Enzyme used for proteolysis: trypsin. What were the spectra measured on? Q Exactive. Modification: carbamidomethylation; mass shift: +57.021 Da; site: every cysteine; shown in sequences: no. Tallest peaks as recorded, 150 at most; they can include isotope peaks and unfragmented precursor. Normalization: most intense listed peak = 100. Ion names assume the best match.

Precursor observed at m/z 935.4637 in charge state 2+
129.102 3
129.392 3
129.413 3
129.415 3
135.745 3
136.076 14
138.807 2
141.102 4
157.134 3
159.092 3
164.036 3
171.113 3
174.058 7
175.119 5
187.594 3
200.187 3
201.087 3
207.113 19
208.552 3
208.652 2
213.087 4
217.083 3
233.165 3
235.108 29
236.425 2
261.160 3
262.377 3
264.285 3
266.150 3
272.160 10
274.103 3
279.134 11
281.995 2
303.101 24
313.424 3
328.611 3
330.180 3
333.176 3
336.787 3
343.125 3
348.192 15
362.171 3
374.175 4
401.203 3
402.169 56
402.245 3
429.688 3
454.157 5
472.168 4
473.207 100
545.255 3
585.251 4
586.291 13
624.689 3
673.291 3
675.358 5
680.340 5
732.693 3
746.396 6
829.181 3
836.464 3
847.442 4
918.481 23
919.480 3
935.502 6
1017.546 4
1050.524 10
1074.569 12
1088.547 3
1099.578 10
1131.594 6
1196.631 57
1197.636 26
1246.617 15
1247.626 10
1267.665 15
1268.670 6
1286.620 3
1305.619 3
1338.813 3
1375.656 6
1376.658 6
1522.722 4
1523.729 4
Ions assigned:
ion	m/z
W immonium	159.092
y1	175.119
a2	207.113
b2	235.108
int VAT	272.160
b3-H2O	330.180
b3	348.192
y3	402.245
y5	675.358
y6	746.396
y7	847.442
y8	918.481
y8 iso1	919.480
y9	1017.546
y10	1074.569
y11	1131.594
y12	1246.617
y12 iso1	1247.626
y13	1375.656
y13 iso1	1376.658
y14	1522.722
y14 iso1	1523.729
Leading candidate: SFLFEDGGVATASWNIR [likely]; else SFIFEDGGVATASWNIR [long shot]